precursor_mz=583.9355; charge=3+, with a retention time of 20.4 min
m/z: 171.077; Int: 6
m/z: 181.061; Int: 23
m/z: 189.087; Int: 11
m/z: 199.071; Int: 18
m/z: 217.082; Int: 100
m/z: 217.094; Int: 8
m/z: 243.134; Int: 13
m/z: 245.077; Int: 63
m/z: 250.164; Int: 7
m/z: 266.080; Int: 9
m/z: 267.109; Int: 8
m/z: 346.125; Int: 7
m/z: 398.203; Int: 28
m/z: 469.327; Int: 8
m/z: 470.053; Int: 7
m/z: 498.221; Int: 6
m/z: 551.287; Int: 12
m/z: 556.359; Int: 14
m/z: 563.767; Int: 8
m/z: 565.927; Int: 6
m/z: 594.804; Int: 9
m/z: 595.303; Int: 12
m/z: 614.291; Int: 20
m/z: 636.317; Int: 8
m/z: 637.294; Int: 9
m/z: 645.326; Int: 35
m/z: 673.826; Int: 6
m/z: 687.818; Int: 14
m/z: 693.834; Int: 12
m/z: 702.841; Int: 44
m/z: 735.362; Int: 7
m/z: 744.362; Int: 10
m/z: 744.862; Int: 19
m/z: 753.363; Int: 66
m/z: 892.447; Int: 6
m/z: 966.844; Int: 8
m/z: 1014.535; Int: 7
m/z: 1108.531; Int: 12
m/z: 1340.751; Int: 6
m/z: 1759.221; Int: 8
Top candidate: DETDTSSTGRSSKHEL
Confidence: very likely
PTMs: none
Elemental formula: C68H112N22O32
Monoisotopic mass: 1748.7813 Da
Error: +1.9 ppm
Share of listed intensity explained: 66%
Bond coverage: 7 of 15
Protein match: E3 ubiquitin-protein ligase (LOC113507692, A0A7E5WZW1)
Neutral mass: 1748.785 Da
Fragment matches:
m/z: 171.077; Int: 6 TS-18 internal
m/z: 181.061; Int: 23 n/a
m/z: 189.087; Int: 11 TS internal
m/z: 199.071; Int: 18 n/a
m/z: 217.082; Int: 100 a2
m/z: 217.094; Int: 8 n/a
m/z: 243.134; Int: 13 y2-18
m/z: 245.077; Int: 63 b2
m/z: 250.164; Int: 7 n/a
m/z: 266.080; Int: 9 n/a
m/z: 267.109; Int: 8 HE internal
m/z: 346.125; Int: 7 b3
m/z: 398.203; Int: 28 y3
m/z: 469.327; Int: 8 n/a
m/z: 470.053; Int: 7 n/a
m/z: 498.221; Int: 6 n/a
m/z: 551.287; Int: 12 y10^2
m/z: 556.359; Int: 14 n/a
m/z: 563.767; Int: 8 n/a
m/z: 565.927; Int: 6 n/a
m/z: 594.804; Int: 9 y11^2
m/z: 595.303; Int: 12 y11^2+i
m/z: 614.291; Int: 20 n/a
m/z: 636.317; Int: 8 y12-18^2
m/z: 637.294; Int: 9 n/a
m/z: 645.326; Int: 35 y12^2
m/z: 673.826; Int: 6 n/a
m/z: 687.818; Int: 14 n/a
m/z: 693.834; Int: 12 y13-18^2
m/z: 702.841; Int: 44 y13^2
m/z: 735.362; Int: 7 n/a
m/z: 744.362; Int: 10 y14-18^2
m/z: 744.862; Int: 19 n/a
m/z: 753.363; Int: 66 y14^2
m/z: 892.447; Int: 6 n/a
m/z: 966.844; Int: 8 n/a
m/z: 1014.535; Int: 7 y9
m/z: 1108.531; Int: 12 n/a
m/z: 1340.751; Int: 6 n/a
m/z: 1759.221; Int: 8 n/a

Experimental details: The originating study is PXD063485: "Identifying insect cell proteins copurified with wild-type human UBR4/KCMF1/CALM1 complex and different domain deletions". The specimen is from Trichoplusia ni. Recorded for this sample: strain: High Five cells; material: purified recombinant human UBR4/KCMF1/CALM1 complex with copurified insect proteins; extract: HisTrap affinity and size-exclusion purification. Proteins were digested with Asp-N. Measured on Orbitrap Exploris 480 (HCD).